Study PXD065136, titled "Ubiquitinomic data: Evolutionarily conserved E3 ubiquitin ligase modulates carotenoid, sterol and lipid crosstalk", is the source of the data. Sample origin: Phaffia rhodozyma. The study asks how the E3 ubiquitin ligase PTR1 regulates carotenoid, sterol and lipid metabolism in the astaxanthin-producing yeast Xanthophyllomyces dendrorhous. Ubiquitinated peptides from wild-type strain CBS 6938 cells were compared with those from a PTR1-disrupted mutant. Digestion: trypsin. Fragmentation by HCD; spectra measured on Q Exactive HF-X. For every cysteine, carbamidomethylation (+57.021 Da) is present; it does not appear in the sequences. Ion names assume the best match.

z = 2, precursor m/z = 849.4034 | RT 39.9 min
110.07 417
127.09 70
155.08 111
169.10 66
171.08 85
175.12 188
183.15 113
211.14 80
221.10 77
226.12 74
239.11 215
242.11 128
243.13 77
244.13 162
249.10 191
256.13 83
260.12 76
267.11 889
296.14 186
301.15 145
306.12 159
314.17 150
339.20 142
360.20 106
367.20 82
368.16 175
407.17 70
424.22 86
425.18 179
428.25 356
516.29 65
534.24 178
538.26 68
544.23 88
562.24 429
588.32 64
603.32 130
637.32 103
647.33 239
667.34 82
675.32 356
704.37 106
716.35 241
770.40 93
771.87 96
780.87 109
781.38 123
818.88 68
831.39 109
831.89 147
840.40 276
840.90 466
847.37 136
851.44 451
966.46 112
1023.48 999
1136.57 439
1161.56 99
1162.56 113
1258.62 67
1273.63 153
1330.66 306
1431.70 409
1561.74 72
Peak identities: y1 (175.12), y3 (360.20), y5 (516.29), y6 (603.32), y7 (704.37), y8 (851.44), y9 (966.46), y10 (1023.48), y11 (1136.57), y12 (1273.63), y12++ (637.32), y13 (1330.66), y14 (1431.70), y14++ (716.35), y15++ (780.87), b2 (267.11), b3 (368.16), b4 (425.18), b5 (562.24), b6 (675.32), b8 (847.37), y15-H2O++ (771.87), b2-H2O (249.10), b4-H2O (407.17), b5-H2O (544.23), a2 (239.11), a5 (534.24), a6 (647.33), p-H2O++ (840.40), SGV-H2O internal (226.12), SGV internal (244.13), TGH internal (296.14), imm. H (110.07), y15++ isotope (781.38), p-H2O++ isotope (840.90)
Assignment: HETGHIGDFTSGVANR
Conf.: secure, 99%
Modifications: none; Monoisotopic mass: 1696.7917 Da; Precursor mass error: +0.3 ppm; Explained intensity: 74%; Bonds covered: 13 of 15; From protein: Glutamine synthetase (A0A0F7SH52); Order taken from the database: G12-V13, A14-N15